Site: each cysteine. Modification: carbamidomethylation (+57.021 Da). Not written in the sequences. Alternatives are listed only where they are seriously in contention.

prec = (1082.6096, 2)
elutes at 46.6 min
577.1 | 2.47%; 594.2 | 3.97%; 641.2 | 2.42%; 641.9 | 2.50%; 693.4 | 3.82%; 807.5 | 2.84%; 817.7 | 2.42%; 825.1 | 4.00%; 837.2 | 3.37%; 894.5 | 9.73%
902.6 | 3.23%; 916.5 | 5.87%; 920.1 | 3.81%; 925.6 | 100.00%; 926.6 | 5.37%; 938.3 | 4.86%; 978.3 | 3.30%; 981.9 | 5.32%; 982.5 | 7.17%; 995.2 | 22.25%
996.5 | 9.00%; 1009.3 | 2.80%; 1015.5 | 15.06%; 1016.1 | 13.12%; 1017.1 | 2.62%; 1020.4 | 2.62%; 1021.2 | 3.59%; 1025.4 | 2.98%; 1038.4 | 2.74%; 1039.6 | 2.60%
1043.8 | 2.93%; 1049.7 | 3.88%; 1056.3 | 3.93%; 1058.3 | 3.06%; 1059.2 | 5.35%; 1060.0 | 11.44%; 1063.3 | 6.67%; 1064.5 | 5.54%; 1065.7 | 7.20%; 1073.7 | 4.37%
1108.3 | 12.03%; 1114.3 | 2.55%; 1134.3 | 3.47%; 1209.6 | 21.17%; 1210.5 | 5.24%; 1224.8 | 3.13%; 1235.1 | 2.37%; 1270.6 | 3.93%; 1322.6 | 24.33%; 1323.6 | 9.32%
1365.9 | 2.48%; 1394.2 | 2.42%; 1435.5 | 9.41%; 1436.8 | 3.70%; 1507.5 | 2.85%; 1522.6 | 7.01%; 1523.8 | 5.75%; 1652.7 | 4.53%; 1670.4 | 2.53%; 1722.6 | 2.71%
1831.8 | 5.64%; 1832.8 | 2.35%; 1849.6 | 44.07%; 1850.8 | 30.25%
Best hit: NSIPT(fo)TSILTITSNVVYGKK
How sure: 40%
Could also be: NSIPTT(fo)SILTITSNVVYGKK (prob. 40%); NSIPTTS(fo)ILTITSNVVYGKK (prob. 5%)
Localization is not certain.
Source protein: Formate acetyltransferase (C8U37_10827, A0A2T5IKY9)
Position in protein: 584-603
Species: Trichococcus patagoniensis
Observed mass: 2163.205 Da
Fragment assignments, taking the likeliest candidate:
925.6  y17^2
1849.6  y17
1322.6  y12
995.2  y9
1209.6  y11
1108.3  y10
894.5  y8
1435.5  y13
1323.6  y12 iso1
1522.6  y14
1523.8  y14 iso1
1831.8  y17-H2O
981.9  y18^2
1210.5  y11 iso1
938.3  b9-NH3
1652.7  b16-NH3
825.1  b8-NH3
594.2  y5
1270.6  b12
1056.3  b10
978.3  y9-NH3
1025.4  y19^2
1038.4  b10-H2O
641.9  b6
577.1  y5-NH3

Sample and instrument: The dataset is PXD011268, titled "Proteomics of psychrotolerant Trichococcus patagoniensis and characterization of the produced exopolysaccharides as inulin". The sample was obtained from Trichococcus patagoniensis. The enzyme used for digestion was trypsin. Precursors were fragmented using CID; instrument: LTQ Orbitrap. Expect fragment mass errors of up to 0.5 m/z.